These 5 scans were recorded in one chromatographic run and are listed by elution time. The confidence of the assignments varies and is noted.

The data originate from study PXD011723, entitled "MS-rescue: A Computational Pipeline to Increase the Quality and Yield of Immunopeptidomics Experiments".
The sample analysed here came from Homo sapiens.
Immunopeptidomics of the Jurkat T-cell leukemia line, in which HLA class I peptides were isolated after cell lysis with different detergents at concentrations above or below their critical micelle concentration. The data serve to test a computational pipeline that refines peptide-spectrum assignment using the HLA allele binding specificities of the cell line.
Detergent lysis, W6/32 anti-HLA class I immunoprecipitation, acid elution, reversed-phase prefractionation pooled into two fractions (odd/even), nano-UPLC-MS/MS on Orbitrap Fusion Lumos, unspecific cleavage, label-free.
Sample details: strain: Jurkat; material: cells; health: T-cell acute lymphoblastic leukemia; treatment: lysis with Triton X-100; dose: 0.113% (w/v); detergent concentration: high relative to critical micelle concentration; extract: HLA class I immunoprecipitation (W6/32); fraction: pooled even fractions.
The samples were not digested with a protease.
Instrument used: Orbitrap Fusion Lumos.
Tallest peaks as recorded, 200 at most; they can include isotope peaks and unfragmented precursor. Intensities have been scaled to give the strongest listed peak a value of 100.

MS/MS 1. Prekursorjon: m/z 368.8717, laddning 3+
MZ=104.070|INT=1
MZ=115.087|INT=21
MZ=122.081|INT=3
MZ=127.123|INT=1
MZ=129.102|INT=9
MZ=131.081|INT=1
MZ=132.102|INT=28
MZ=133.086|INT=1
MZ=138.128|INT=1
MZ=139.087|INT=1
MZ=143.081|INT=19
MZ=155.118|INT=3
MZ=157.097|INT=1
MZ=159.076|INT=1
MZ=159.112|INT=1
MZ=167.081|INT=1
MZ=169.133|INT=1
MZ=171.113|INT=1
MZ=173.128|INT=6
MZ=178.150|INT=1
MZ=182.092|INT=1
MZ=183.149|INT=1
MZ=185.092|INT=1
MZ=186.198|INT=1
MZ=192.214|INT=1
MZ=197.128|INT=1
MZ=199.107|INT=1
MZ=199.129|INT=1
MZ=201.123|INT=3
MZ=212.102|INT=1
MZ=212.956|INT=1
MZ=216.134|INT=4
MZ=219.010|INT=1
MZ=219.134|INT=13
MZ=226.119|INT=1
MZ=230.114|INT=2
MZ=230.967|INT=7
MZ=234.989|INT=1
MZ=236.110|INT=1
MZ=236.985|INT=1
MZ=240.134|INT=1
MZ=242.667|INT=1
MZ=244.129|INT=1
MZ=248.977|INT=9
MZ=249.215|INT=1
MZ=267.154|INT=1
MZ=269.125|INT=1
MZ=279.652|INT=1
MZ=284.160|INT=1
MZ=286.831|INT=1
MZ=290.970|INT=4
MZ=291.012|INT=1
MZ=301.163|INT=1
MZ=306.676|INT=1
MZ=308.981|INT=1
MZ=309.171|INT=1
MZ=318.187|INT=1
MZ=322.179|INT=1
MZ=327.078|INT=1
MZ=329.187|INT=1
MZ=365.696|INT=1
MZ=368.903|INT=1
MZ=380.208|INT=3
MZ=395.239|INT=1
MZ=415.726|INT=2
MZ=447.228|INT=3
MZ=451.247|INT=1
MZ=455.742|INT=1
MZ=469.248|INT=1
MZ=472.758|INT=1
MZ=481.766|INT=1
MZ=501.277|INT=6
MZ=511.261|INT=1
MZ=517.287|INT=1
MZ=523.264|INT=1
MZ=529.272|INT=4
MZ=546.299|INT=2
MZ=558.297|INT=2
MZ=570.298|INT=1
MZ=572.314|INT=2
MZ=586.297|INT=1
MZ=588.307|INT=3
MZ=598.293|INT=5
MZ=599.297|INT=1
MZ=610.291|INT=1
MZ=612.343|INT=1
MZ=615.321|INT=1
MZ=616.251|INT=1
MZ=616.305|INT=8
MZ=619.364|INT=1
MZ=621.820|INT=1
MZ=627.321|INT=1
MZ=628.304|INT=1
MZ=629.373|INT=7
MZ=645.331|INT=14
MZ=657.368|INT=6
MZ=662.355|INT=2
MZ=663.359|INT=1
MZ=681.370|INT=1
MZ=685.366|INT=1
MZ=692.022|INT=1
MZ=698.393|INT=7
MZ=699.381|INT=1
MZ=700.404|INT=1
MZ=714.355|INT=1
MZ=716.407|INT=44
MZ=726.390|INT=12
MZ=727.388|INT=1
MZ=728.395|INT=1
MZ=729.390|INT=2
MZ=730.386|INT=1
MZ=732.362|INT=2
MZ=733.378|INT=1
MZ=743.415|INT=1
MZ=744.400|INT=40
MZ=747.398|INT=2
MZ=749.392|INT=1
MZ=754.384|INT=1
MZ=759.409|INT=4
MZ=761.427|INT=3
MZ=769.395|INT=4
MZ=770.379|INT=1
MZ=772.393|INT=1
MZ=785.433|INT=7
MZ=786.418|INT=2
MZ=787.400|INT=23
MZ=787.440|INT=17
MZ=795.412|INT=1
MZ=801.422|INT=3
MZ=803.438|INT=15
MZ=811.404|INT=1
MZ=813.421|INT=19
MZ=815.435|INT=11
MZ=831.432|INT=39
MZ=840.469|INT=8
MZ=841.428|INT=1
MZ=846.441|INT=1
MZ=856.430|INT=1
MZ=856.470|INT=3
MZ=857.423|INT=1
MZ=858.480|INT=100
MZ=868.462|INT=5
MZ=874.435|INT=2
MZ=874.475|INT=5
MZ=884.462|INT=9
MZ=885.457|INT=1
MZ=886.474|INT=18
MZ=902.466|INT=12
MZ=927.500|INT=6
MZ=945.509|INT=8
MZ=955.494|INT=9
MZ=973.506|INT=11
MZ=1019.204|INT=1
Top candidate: AASKERSGVSL - secure
Peak assignments: a9 858.480; y1 132.102; b8 787.400; a2 115.087; b2 143.081; b9 886.474; y2 219.134; b10 973.506; GV-28 internal 129.102; b10-18 955.494; y9-17 945.509; SKER internal 501.277; b9-18 868.462; b8-18 769.395; SK internal 216.134; a8 759.409; y2-18 201.123; y7 747.398; y7-18 729.390; b3 230.114; AS internal 159.076; y9-18^2 472.758; b8-17 770.379; AS-28 internal 131.081; b7^2 365.696; y9^2 481.766; b6^2 322.179; y10^2 517.287; GV internal 157.097; RSG internal 301.163; b5^2 244.129; b3-18 212.102

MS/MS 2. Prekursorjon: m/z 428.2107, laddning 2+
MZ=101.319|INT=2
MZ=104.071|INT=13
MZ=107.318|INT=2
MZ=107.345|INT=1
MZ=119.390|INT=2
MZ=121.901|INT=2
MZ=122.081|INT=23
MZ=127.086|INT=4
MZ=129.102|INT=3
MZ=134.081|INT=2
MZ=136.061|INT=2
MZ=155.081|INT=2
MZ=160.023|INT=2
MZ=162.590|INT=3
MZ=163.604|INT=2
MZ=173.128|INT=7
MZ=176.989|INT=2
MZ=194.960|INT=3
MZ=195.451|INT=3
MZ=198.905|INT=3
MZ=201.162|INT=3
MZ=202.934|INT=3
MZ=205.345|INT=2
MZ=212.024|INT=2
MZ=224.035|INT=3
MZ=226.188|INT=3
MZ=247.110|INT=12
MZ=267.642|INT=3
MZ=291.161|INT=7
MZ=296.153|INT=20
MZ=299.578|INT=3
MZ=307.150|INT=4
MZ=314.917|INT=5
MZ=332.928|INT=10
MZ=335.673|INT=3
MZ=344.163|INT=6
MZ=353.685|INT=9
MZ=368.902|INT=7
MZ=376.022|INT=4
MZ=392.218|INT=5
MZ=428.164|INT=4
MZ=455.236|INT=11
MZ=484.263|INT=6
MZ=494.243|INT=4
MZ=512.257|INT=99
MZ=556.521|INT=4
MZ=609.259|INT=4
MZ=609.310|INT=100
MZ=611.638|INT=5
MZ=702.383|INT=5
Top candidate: GPRGSGPPM - secure
Protein match: Protein PRRC2A (PRRC2A, P48634) | Location: 287-295
Peak assignments: b7 609.310; b6 512.257; b7-18^2 296.153; y2 247.110; b5 455.236; b8^2 353.685; y3 344.163; a6 484.263; b6-18 494.243; a2 127.086; b2 155.081

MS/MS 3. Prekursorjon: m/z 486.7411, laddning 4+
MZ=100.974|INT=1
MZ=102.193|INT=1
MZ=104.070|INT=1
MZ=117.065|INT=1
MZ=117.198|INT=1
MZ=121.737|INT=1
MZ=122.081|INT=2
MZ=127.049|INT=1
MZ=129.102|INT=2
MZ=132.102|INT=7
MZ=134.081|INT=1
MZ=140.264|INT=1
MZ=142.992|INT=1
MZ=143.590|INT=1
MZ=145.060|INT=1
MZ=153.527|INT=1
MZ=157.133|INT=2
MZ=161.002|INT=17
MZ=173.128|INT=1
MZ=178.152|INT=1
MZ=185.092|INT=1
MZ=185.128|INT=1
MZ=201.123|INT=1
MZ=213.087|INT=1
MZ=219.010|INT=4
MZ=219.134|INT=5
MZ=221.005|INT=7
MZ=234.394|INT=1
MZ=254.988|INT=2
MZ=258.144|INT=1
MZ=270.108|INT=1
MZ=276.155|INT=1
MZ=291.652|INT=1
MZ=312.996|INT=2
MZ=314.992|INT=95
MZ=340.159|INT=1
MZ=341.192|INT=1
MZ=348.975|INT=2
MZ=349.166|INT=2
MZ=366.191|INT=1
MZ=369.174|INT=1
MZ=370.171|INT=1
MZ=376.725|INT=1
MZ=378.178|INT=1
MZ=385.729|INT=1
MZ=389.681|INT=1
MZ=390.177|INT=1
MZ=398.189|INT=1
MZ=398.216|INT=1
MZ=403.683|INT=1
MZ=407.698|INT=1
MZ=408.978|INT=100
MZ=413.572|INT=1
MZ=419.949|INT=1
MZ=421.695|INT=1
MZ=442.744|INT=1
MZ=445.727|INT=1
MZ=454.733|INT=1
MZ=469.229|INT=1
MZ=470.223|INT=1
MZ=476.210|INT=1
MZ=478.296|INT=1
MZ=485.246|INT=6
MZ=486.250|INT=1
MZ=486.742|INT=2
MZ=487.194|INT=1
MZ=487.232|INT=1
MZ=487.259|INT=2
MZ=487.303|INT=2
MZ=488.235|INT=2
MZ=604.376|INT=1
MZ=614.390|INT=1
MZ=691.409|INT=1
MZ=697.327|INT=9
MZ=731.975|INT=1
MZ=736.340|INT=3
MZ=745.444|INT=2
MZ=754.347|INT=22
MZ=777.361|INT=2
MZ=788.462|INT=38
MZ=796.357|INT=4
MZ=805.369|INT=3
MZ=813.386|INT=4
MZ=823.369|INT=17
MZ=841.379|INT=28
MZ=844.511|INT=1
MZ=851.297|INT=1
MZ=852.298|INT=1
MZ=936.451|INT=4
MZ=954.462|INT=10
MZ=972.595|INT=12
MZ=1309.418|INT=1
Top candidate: not identified

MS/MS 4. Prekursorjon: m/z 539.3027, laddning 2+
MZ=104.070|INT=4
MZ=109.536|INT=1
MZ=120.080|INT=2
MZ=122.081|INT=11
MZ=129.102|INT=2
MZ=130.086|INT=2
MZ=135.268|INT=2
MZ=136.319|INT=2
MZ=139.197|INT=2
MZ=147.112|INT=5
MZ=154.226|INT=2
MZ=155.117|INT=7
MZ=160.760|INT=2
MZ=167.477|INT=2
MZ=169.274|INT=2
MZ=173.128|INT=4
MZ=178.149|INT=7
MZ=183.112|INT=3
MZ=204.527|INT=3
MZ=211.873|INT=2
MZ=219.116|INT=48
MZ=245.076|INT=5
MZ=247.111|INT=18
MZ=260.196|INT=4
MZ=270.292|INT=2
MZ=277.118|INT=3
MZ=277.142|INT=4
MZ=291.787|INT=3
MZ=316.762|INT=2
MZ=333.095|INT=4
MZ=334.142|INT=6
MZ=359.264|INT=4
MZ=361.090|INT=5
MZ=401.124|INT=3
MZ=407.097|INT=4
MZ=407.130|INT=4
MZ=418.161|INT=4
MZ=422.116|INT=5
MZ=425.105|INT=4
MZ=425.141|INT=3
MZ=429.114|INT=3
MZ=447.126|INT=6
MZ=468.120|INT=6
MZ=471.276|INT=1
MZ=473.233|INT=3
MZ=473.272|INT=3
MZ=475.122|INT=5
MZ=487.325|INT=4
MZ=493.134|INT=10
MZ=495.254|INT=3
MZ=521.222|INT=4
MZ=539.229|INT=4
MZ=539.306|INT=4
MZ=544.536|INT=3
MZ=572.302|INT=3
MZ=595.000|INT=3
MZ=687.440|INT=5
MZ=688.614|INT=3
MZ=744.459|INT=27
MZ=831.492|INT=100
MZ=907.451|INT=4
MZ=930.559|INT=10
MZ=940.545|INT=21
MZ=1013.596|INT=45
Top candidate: M[Oxidation]VSGSIQVLK - secure
Protein match: Syntaxin-10 (STX10, O60499) | Location: 169-178
Peak assignments: y8 831.492; a2 219.116; y7 744.459; b2 247.111; y9 930.559; b3 334.142; y6 687.440; y1 147.112; y2 260.196; y3 359.264; y4 487.325; b2-64 183.112; y1-17 130.086; y1-18 129.102

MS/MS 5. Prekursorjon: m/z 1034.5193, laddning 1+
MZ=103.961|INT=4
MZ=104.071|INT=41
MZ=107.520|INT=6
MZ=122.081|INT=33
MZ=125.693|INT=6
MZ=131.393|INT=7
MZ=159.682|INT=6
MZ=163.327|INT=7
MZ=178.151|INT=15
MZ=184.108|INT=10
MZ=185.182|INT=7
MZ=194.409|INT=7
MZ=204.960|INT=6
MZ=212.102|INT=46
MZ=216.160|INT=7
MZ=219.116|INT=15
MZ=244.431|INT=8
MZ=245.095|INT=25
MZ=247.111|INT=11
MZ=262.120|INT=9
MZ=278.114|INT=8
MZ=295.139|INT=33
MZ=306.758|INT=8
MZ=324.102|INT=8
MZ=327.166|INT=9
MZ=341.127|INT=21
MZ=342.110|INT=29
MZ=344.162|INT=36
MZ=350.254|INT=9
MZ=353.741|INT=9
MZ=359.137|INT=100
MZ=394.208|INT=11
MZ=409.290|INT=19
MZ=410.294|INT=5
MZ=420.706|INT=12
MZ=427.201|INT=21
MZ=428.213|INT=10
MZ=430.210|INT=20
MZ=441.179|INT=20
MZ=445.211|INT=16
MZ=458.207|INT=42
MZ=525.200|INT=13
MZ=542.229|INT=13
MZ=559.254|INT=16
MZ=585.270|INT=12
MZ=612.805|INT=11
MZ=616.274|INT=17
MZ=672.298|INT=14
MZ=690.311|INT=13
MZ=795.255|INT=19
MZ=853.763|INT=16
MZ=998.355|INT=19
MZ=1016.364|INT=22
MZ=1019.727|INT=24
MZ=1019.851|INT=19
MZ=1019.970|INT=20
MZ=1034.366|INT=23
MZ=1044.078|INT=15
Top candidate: NPM[Oxidation]VTGTSVL - secure
Protein match: Proteasome subunit beta type-4 (PSMB4, P28070) | Location: 48-57
Peak assignments: b3 359.137; b2 212.102; b4 458.207; PM[Oxidation]V internal 344.162; b3-64 295.139; a4 430.210; b6 616.274; b5 559.254; PM[Oxidation]VT internal 445.211; b5-17 542.229; b4-64 394.208; a2 184.108